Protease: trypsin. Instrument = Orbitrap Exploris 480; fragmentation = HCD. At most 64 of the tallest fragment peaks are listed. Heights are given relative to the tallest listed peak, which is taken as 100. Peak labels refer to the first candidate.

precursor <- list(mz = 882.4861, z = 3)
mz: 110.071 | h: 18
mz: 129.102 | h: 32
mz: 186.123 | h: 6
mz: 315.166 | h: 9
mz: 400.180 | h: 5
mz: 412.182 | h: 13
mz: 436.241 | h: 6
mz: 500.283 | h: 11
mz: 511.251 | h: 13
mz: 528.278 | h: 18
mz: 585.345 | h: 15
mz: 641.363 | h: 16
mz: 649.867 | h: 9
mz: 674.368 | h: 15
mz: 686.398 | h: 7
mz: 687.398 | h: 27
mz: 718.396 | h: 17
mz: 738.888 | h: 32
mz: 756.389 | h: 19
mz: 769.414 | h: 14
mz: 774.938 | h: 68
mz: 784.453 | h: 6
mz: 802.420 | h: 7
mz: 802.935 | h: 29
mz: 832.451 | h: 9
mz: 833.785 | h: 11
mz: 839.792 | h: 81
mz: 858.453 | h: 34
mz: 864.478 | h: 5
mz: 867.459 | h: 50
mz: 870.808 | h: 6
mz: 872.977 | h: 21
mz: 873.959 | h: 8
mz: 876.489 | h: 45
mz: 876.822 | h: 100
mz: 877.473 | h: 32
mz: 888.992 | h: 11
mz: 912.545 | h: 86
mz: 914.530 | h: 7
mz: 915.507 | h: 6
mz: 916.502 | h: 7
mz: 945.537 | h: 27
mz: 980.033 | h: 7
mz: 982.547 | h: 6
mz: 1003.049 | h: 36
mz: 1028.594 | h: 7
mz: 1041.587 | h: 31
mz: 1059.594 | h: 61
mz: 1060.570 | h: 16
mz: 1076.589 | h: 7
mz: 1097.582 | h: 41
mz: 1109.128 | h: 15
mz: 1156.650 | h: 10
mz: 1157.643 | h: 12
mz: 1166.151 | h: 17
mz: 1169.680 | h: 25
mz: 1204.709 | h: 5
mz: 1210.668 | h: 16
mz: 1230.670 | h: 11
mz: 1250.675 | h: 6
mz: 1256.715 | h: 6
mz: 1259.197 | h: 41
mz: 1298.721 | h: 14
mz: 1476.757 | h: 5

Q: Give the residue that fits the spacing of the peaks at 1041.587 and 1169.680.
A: Gap 128.093: lysine (K), residue mass 128.095.

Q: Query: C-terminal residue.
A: It is lysine (K).

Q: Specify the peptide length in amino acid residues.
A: Its length is 23 residues.

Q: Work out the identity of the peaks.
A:
687.40 y6
912.55 y8
1041.59 y9
1169.68 y10
585.35 y10++
1298.72 y11
649.87 y11++
718.40 y12++
774.94 y13++
832.45 y14++
888.99 y15++
945.54 y16++
1003.05 y17++
1059.59 y18++
1109.13 y19++
1166.15 y20++
1230.67 y21++
839.79 y22+++
186.12 b2
315.17 b3
528.28 b5
641.36 b6
756.39 b7
1097.58 b10
1210.67 b11
674.37 b12++
1476.76 b13
738.89 b13++
802.94 b14++
867.46 b15++
980.03 b17++
129.10 y1-H2O
1157.64 y20-NH3++
1250.68 y22-NH3++
412.18 b4-NH3
511.25 b5-NH3
858.45 b15-H2O++
500.28 a5
876.49 precursor-H2O+++
400.18 internal GENV
110.07 imm H
876.82 precursor-H2O+++ isotope

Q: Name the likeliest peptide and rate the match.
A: KGENVIDILDLHEKEPKPVRGMK
Conf.: near certain, 99%